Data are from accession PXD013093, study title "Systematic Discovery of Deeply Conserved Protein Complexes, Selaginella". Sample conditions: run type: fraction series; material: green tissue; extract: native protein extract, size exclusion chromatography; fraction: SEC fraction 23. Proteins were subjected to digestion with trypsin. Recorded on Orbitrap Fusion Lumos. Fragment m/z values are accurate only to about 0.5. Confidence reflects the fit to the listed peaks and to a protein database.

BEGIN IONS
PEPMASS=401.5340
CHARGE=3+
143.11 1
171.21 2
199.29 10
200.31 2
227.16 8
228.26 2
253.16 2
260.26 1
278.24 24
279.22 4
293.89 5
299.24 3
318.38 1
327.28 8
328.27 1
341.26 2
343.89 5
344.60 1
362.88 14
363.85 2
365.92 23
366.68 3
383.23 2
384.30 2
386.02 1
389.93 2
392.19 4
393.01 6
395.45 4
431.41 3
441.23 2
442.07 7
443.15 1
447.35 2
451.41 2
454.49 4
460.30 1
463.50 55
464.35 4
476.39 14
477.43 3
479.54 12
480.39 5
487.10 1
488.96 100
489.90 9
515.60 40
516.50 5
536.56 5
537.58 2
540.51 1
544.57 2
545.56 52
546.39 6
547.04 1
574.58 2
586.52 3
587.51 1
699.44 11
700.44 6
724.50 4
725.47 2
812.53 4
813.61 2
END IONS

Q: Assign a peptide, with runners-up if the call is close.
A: {"LLDHPSFDMK": 0.99}

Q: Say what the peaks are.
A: 199.29: a2; 227.16: b2; 278.24: y2; 362.88: y6(2+); 431.41: y7(2+); 463.50: b8(2+); 479.54: b4 or y8-H2O(2+); 488.96: y8(2+); 545.56: y9(2+); 724.50: y6; 725.47: y6 iso1